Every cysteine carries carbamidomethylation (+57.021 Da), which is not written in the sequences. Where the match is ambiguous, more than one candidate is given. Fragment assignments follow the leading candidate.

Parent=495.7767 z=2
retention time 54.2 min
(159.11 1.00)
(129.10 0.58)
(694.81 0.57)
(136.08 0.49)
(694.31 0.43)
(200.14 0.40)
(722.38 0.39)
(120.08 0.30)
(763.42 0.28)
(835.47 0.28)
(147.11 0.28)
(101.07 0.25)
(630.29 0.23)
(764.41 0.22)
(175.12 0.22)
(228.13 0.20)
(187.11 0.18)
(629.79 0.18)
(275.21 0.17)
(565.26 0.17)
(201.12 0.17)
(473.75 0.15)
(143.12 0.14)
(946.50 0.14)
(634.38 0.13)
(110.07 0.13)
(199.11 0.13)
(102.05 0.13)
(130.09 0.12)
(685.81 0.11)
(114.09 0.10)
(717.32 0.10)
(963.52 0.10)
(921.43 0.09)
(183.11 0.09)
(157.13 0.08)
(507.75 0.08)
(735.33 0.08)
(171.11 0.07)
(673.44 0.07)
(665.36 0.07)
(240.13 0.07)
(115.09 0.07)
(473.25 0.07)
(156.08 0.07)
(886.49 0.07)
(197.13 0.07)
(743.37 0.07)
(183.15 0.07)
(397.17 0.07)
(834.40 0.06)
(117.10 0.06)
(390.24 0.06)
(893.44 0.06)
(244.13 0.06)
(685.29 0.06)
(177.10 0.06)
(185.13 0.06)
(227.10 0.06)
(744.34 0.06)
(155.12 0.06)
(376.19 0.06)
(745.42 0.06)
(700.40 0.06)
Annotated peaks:
102.05  immonium E
129.10  y1-H2O
130.09  y1-NH3
147.11  y1
200.14  a2
228.13  b2
634.38  y6
745.42  y7-H2O
763.42  y7
Sequences that fit: {"NLESLSSIK": "90%"}
Monoisotopic mass: 989.5393 Da
Error: -0.5 ppm
Share of listed intensity explained: 21%
Bonds covered: 3 of 8
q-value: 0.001
Neutral mass: 989.539 Da
Probable second peptide in the scan: SVEKDGYAAVQLGFQDKK/4 at m/z 496.51, with b2 187.11, y2 275.21, y3 390.24, y5 665.36, y6 722.38, y7 835.47, b9 921.43

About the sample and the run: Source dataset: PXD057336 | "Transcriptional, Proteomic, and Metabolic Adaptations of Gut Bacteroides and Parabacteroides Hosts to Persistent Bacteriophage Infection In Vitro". The study asks how gut Bacteroides and Parabacteroides hosts adapt to persistent phage infection (crAss-like and other phages), allowing phage and host to coexist. Four phage-host pairs were serially co-cultured with phage, or without phage as controls, for 5 days in FAB medium, with 4 biological replicates each. Cell pellets and culture supernatants were collected at mid-log phase on day 5 for proteomics. Protease: trypsin. Acquired on Orbitrap Exploris 480 with HCD.